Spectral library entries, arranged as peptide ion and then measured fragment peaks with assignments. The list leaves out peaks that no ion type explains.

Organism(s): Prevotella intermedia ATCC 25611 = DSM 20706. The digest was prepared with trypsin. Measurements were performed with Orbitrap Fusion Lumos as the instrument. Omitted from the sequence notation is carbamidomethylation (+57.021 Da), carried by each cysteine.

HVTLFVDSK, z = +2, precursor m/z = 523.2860
  Mz=84.0804, intensity=9, annotation=imm. K-NH3
  Mz=86.0961, intensity=8, annotation=imm. L/I
  Mz=110.0710, intensity=76, annotation=imm. H
  Mz=120.0805, intensity=8, annotation=imm. F
  Mz=129.1020, intensity=29, annotation=y1-H2O
  Mz=130.0860, intensity=9, annotation=y1-NH3
  Mz=147.1126, intensity=19, annotation=y1
  Mz=173.1282, intensity=3, annotation=internal VT-CO
  Mz=183.1126, intensity=3, annotation=internal VT-H2O
  Mz=187.1440, intensity=3, annotation=internal TL-CO
  Mz=201.1232, intensity=3, annotation=internal VT
  Mz=209.1395, intensity=100, annotation=a2
  Mz=215.1388, intensity=9, annotation=internal TL
  Mz=216.1341, intensity=12, annotation=y2-H2O
  Mz=217.1182, intensity=2, annotation=y2-NH3
  Mz=233.1646, intensity=6, annotation=internal LF-CO
  Mz=234.1447, intensity=79, annotation=y2
  Mz=237.1345, intensity=87, annotation=b2
  Mz=261.1596, intensity=6, annotation=internal LF
  Mz=320.1718, intensity=3, annotation=b3-H2O
  Mz=331.1613, intensity=3, annotation=y3-H2O
  Mz=338.1823, intensity=10, annotation=b3
  Mz=349.1717, intensity=24, annotation=y3
  Mz=362.1710, intensity=8, annotation=internal FVD
  Mz=362.2075, intensity=15, annotation=internal TLF
  Mz=430.2299, intensity=2, annotation=y4-H2O
  Mz=433.2549, intensity=6, annotation=b4-H2O
  Mz=448.2401, intensity=15, annotation=y4
  Mz=451.2662, intensity=10, annotation=b4
  Mz=461.2761, intensity=6, annotation=internal VTLF
  Mz=514.2820, intensity=11, annotation=p-H2O²⁺
  Mz=570.3398, intensity=5, annotation=a5
  Mz=580.3245, intensity=3, annotation=b5-H2O
  Mz=595.3084, intensity=16, annotation=y5
  Mz=598.3347, intensity=20, annotation=b5
  Mz=679.3934, intensity=2, annotation=b6-H2O
  Mz=697.4030, intensity=7, annotation=b6
  Mz=708.3919, intensity=8, annotation=y6
  Mz=791.4294, intensity=6, annotation=y7-H2O
  Mz=794.4183, intensity=5, annotation=b7-H2O
  Mz=809.4399, intensity=68, annotation=y7
  Mz=812.4296, intensity=21, annotation=b7
  Mz=890.4982, intensity=2, annotation=y8-H2O
  Mz=908.5077, intensity=25, annotation=y8
How sure: near certain, 99%